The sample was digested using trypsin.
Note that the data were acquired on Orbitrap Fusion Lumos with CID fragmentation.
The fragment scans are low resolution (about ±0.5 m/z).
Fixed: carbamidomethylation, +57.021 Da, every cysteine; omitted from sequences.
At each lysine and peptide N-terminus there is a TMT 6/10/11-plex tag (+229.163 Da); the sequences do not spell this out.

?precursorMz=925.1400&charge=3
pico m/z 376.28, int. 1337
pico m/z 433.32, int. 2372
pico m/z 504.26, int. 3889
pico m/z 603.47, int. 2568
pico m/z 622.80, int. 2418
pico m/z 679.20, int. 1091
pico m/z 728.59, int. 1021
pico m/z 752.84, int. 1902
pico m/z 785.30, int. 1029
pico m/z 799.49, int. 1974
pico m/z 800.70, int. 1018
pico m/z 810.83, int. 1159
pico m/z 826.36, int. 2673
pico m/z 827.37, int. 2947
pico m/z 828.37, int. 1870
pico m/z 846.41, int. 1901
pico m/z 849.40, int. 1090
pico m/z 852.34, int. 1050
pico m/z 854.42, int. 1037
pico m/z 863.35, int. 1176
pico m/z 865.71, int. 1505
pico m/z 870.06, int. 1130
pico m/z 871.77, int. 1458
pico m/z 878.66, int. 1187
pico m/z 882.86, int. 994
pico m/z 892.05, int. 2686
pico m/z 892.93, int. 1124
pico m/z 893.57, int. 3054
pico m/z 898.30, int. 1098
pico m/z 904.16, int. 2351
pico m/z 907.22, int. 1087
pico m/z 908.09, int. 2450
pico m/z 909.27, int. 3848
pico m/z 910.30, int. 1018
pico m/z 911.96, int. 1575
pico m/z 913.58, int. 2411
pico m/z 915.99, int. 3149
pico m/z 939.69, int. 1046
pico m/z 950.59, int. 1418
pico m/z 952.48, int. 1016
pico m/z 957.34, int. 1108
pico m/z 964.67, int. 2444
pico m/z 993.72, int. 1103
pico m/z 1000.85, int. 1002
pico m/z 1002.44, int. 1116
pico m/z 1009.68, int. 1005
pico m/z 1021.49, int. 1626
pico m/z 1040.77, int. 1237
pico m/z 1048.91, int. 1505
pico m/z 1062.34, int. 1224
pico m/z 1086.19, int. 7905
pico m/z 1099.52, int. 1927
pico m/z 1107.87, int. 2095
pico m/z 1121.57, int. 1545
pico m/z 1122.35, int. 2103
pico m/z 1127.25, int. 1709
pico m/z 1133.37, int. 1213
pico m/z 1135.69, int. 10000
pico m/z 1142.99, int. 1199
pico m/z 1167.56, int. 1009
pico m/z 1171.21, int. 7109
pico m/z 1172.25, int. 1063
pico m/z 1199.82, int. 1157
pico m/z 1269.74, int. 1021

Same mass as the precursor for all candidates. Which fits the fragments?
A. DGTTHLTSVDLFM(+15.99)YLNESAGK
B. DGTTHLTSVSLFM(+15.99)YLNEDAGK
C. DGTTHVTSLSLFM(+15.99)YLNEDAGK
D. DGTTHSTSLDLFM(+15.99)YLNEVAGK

The peptide is DGTTHSTSLDLFM(+15.99)YLNEVAGK (D). Looking at matched b and y ions, we get 9 for A, 8 for B, 6 for C and 19 for D.

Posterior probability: 0.99
Marked peaks: b18^2+ at 1135.69, b17^2+ at 1086.19, b19^2+ at 1171.21, y3 at 504.26, b13^2+ at 826.36, y4 at 603.47, b14^2+ at 908.09, b15^2+ or y15-H2O^2+ at 964.67, b10^2+ at 622.80, y2 at 433.32, b12^2+ at 752.84, y6 at 846.41, b16^2+ at 1021.49, y1 at 376.28, b20^2+ at 1199.82, b11^2+ at 679.20, y9 at 1269.74